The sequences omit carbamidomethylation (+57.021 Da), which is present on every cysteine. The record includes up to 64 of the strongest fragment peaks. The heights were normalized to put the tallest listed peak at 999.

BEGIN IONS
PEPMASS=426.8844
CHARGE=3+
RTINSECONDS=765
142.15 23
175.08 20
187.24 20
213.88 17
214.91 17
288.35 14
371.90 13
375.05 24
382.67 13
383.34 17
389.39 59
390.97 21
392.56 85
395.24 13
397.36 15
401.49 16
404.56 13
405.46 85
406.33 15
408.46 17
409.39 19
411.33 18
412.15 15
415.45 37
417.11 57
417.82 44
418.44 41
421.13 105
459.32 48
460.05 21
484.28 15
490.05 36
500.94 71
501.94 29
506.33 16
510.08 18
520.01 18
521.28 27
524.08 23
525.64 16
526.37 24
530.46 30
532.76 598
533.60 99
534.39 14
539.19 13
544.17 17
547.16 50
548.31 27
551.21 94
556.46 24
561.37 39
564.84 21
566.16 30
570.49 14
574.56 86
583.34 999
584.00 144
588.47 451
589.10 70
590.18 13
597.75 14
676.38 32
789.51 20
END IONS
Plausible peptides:
* ITM(ox)KLEENER (confident)
Modified residues: oxidation on M3
Calculated mass: 1277.6286 Da
Share of listed intensity explained: 48%
Backbone bonds with an ion: 7 of 9
Protein: V-type ATP synthase subunit D (ntpD, A0A136WD44)
Taxon: Anaerotignum neopropionicum
Measured neutral mass: 1277.631 Da
Specificity: one end was not made by the enzyme
Peak assignments: {"y1": 175.08, "precursor-H2O+++": 421.13, "y7++": 459.32, "b4": 490.05, "y8++": 532.76, "y4": 547.16, "y9-H2O++ or y9-NH3++": 574.56, "y9++": 583.34, "y5": 676.38}

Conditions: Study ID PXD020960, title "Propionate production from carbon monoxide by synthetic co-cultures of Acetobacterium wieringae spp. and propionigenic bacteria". Species listed for the study: Acetobacterium wieringae and Anaerotignum neopropionicum DSM 3847. The sample: strain: Acetobacterium wieringae strain JM + Anaerotignum neopropionicum DSM 3847; material: cell pellet; treatment: carbon monoxide with 20 mM acetate; medium: basal medium with 1 mM formate, 0.1 g/L yeast extract, 20 mM acetate, CO/N2/CO2 (50:30:20) headspace; time: day 15; extract: SDS lysate, in-gel trypsin digest; fraction: gel slice 3. The enzyme used for digestion was trypsin. Mass spectrometer LTQ Orbitrap, fragmentation CID. Fragment masses are of low resolution, good to about 0.5 m/z.